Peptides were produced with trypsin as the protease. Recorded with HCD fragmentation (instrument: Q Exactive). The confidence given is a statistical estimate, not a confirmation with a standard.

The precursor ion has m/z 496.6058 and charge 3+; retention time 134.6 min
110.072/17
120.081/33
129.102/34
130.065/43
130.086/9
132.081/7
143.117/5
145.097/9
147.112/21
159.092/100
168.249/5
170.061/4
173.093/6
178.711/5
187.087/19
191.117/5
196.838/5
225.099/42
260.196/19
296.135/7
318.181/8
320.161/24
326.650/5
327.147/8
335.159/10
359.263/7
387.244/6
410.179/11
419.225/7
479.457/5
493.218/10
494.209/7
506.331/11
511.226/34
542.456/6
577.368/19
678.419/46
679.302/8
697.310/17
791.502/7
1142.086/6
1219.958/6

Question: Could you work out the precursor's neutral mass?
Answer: The calculation (m/z − 1.00728) × 3 returns 1486.796 Da.

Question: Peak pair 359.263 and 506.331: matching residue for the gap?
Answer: The gap equals 147.068 and corresponds to phenylalanine (F), which has a residue mass of 147.068.

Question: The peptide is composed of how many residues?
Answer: The peptide has 13 residues.

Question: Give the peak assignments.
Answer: 147.112: y1; 260.196: y2; 359.263: y3; 506.331: y4; 577.368: y5; 678.419: y6; 791.502: y7; 225.099: b2; 296.135: b3; 410.179: b4; 511.226: b5; 697.310: b6; 129.102: y1-H2O; 130.086: y1-NH3; 387.244: y7-H2O^2+; 493.218: b5-H2O; 679.302: b6-H2O; 145.097: TA-CO internal; 173.093: TA internal; 318.181: AFV internal; 320.161: TAF internal; 419.225: TAFV internal; 110.072: imm. H; 120.081: imm. F; 159.092: imm. W

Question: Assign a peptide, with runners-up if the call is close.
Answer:
1. SHANTWLTAFVLK, probability 99%

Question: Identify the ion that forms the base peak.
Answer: The peak at m/z 159.092 belongs to imm. W, i.e. the immonium ion of tryptophan.

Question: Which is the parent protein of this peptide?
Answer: Alpha-2-macroglobulin-P (A2m, Q6GQT1), residues 1035 to 1047.

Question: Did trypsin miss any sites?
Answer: No missed cleavages.